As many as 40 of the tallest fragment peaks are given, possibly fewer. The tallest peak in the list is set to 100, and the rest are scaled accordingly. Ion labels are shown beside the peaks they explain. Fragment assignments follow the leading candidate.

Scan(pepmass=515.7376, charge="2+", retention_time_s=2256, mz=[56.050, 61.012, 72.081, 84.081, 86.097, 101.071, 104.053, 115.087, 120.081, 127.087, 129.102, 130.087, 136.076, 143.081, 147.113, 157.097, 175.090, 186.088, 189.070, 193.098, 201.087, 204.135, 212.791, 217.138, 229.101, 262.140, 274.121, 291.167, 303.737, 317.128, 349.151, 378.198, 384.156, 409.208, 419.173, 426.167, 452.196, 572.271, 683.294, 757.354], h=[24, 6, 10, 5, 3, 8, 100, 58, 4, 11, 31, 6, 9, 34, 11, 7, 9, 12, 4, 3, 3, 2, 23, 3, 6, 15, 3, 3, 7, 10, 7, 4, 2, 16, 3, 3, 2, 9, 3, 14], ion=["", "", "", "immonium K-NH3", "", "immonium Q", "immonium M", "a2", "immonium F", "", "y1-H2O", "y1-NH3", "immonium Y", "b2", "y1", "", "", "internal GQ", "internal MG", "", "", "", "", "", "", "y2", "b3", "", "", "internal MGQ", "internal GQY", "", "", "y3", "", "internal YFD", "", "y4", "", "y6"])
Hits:
* AAMGQYFDK (confident)
Elemental formula: C46H67N11O14S
Precursor error: +1.6 ppm
Share of listed intensity explained: 73%
Bond coverage: 6 of 8
Protein's organism: Fructobacillus tropaeoli
Neutral mass: 1029.461 Da
Residues whose order the peaks leave open: G4-Q5

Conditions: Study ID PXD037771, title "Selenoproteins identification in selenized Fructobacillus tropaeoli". Sample from Fructobacillus tropaeoli. Sample conditions: strain: CRL 2034; material: cell-free extract; medium: MRSf; time: 24 h growth; extract: size-exclusion chromatography selenium peak fraction, trypsin digest. Proteolysis was carried out with trypsin. The instrument in this experiment was Q Exactive HF; ions were fragmented by HCD.